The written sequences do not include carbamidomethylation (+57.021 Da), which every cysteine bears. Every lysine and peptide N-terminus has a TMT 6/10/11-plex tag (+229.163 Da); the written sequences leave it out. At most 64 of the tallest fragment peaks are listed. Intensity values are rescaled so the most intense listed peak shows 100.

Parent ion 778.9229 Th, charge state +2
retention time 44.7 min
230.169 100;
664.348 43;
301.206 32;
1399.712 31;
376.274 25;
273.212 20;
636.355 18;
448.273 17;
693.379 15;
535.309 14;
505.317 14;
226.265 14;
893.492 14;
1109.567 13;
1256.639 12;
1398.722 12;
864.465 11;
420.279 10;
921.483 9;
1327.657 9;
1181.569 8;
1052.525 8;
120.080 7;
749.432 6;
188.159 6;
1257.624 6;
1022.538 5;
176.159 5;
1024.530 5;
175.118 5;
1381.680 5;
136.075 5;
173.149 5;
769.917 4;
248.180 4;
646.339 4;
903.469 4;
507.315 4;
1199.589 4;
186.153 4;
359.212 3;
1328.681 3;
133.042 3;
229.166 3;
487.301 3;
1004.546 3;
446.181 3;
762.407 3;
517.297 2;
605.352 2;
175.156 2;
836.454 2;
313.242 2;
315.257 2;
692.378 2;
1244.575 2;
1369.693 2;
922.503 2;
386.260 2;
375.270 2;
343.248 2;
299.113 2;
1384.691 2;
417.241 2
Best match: AFSEISGMEK, 0.99
PTMs: only the fixed ones | Elemental formula: C63[13C]8H115N13[15N]2O21S | Calculated mass: 1555.8322 Da | Precursor error: -0.6 ppm | Intensity explained: 72% | Backbone bonds with an ion: 8 of 9 | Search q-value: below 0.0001 | From protein: Kinesin-like protein KIF15 (KIF15, Q9NS87) | Protein positions: 550-559 | Observed mass: 1555.831 Da
Fragment matches:
m/z 120.080: Imm-F
m/z 230.169: cleaved tag
m/z 273.212: a1
m/z 301.206: b1
m/z 376.274: y1
m/z 420.279: a2
m/z 448.273: b2
m/z 487.301: y2-H2O
m/z 505.317: y2
m/z 507.315: a3
m/z 517.297: b3-H2O
m/z 535.309: b3
m/z 636.355: y3
m/z 646.339: b4-H2O
m/z 664.348: b4
m/z 693.379: y4
m/z 762.407: y5-H2O
m/z 769.917: precursor-H2O²⁺
m/z 864.465: b6
m/z 893.492: y6
m/z 903.469: b7-H2O
m/z 921.483: b7
m/z 1022.538: y7
m/z 1024.530: a8
m/z 1052.525: b8
m/z 1109.567: y8
m/z 1181.569: b9
m/z 1256.639: y9

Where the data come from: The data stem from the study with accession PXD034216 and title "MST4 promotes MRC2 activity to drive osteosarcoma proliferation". The sample originates from Homo sapiens. Conditions of this sample: strain: SaOS-2; material: osteosarcoma cells; tmt mix: MST4 overexpression and empty vector control, three replicates each. The digesting enzyme was trypsin. These are HCD spectra acquired on Orbitrap Fusion.